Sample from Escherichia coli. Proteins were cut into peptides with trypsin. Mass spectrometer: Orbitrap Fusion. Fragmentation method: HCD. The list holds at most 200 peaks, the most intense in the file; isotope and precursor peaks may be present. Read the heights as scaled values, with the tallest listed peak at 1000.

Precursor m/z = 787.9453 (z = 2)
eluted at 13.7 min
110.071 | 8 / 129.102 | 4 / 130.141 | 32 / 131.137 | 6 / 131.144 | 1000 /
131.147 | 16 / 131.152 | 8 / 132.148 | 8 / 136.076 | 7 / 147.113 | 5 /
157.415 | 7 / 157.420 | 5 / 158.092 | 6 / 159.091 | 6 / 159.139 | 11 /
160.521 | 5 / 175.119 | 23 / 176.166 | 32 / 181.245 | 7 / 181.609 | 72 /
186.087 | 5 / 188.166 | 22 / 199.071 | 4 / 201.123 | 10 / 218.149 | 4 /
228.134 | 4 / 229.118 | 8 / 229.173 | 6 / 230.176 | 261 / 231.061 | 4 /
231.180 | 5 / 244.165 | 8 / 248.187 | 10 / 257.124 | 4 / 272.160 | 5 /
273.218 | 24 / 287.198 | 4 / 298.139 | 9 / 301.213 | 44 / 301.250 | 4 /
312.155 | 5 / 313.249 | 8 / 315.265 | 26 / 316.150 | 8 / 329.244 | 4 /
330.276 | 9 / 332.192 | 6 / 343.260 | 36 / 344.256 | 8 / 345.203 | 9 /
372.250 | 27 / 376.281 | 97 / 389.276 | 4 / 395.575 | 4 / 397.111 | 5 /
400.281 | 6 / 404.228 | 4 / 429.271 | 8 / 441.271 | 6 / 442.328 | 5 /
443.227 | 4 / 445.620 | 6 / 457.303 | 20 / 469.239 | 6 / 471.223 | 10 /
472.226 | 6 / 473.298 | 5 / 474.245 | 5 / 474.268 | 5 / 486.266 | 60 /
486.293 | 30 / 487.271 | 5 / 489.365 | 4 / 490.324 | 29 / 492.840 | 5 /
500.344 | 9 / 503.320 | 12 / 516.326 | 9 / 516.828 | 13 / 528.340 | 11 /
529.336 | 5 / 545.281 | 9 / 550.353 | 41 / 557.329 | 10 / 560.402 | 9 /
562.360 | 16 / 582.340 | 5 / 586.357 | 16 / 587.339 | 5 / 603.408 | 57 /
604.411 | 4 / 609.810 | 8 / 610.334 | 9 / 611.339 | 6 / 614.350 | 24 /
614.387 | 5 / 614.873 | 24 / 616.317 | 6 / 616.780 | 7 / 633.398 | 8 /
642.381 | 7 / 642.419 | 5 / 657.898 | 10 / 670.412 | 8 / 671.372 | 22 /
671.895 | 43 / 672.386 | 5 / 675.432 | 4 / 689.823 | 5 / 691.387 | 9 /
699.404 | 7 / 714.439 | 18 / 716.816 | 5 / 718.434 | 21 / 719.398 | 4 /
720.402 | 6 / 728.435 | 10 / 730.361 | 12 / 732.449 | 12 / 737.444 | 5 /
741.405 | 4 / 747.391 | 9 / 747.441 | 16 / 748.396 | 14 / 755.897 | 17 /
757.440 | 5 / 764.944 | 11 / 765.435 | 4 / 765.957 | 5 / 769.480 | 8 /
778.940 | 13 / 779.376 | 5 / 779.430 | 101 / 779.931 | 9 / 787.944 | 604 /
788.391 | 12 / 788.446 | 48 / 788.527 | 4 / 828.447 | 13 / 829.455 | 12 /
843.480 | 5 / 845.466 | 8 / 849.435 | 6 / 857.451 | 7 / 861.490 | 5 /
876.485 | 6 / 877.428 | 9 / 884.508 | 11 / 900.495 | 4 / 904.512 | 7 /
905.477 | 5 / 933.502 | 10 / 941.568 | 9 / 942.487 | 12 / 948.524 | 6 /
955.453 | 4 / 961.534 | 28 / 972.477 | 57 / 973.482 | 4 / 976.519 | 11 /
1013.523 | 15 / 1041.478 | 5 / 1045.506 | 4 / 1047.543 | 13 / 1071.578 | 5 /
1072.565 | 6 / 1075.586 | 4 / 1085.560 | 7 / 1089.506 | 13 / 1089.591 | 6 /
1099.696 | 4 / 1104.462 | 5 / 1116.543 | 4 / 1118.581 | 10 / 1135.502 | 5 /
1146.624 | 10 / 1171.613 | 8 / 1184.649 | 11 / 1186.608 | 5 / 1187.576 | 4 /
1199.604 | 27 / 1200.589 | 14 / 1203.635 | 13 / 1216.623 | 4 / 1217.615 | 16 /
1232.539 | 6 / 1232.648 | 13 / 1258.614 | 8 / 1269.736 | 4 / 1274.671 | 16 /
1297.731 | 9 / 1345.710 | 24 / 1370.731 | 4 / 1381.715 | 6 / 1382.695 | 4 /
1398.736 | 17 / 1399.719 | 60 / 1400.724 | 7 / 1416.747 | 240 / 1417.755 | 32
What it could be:
1. (tmt)-AANQGWDLNK(tmt) (0.99)
Calculated mass: 1573.8618 Da; Mass error: +9.0 ppm; Share of listed intensity explained: 54%; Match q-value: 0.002; Order not fixed by the main ion series: none
Annotation: 131.144 is reporter ion; 787.944 is p^2; 779.430 is p-NH3^2; 376.281 is y1; 972.477 is b7; 603.408 is y3; 788.446 is p^2 isotope; 301.213 is b1; 130.141 is reporter ion; 486.293 is b3; 490.324 is y2; 961.534 is y6; 1199.604 is b9; 372.250 is b2; 273.218 is a1; 614.350 is b4; 671.372 is b5; 718.434 is y4; 131.147 is reporter ion; 1274.671 is y9; 586.357 is a4; 778.940 is p-H2O^2; 1203.635 is y8; 829.455 is a6; 779.931 is p-NH3^2 isotope; 132.148 is reporter ion isotope; 344.256 is a2; 1171.613 is a9; 1085.560 is b8; 904.512 is y5; 857.451 is b6; 1072.565 is y7-NH3; 1089.591 is y7; 159.091 is Imm-W; 131.137 is reporter ion; 1071.578 is y7-H2O; 473.298 is y2-NH3; 1186.608 is y8-NH3; 955.453 is b7-NH3; 604.411 is y3 isotope; 973.482 is b7 isotope